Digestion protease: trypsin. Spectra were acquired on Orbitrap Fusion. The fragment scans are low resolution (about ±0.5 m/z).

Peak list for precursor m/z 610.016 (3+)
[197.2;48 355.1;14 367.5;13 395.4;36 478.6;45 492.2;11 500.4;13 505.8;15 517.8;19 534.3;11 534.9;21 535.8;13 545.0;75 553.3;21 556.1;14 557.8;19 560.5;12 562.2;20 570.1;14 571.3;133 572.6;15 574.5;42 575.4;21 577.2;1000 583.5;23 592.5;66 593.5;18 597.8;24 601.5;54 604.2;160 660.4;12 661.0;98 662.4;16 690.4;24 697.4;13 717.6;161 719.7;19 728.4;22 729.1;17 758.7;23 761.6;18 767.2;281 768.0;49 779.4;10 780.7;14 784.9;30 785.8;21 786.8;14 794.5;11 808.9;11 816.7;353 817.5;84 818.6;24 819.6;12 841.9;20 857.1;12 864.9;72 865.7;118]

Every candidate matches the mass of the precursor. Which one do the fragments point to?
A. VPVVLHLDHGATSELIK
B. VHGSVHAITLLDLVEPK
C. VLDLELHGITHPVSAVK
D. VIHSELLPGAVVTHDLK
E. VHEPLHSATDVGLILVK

It is A, VPVVLHLDHGATSELIK.

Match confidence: 99%
Identified fragments:
b2 197.2
b4 395.4
y9++ 478.6
y16+++ 577.2
y11-H2O++ 583.5
y11++ 592.5
precursor-H2O+++ 604.2
y12++ 661.0
y6 690.4
y13++ 717.6
b14++ 728.4
b7 758.7
y14++ 767.2
y15++ 816.7